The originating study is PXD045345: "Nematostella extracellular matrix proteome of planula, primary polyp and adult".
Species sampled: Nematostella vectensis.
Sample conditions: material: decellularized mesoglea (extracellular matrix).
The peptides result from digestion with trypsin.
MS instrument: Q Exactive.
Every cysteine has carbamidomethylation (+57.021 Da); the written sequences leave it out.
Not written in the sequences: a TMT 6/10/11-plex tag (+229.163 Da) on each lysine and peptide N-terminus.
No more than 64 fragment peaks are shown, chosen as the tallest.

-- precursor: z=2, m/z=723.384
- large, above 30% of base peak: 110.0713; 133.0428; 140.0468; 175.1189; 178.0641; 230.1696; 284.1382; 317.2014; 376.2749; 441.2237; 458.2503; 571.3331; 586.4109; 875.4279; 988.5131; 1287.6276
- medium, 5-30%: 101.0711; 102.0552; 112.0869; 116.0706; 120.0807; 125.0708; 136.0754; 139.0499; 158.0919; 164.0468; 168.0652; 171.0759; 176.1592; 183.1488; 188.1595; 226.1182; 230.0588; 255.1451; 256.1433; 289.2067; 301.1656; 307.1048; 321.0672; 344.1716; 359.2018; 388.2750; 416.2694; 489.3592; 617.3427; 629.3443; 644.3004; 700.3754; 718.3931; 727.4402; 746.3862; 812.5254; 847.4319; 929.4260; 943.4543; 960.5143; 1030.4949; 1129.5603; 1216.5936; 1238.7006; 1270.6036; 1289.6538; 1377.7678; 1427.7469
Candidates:
- SVSNEELPWR: secure
Chemical formula: C61[13C]4H101N16[15N]O20; Calculated mass: 1444.7513 Da; Intensity explained: 47%; Bonds covered: 8 of 9; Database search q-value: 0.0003; Precursor neutral mass: 1444.753 Da; Order not fixed by the main ion series: P8-W9
Identified fragments: y1+ at 175.1189; y3+ at 458.2503; y4+ at 571.3331; y5+ at 700.3754; y7+ at 943.4543; y8+ at 1030.4949; y9+ at 1129.5603; b1+ at 317.2014; b2+ at 416.2694; b4+ at 617.3427; b5+ at 746.3862; b6+ at 875.4279; b7+ at 988.5131; y1-NH3+ at 158.0919; y2-NH3+ at 344.1716; y3-NH3+ at 441.2237; a1+ at 289.2067; a2+ at 388.2750; a5+ at 718.3931; a6+ at 847.4319; a7+ at 960.5143; immonium E at 102.0552; immonium R-NH3 at 112.0869; tag ion at 230.1696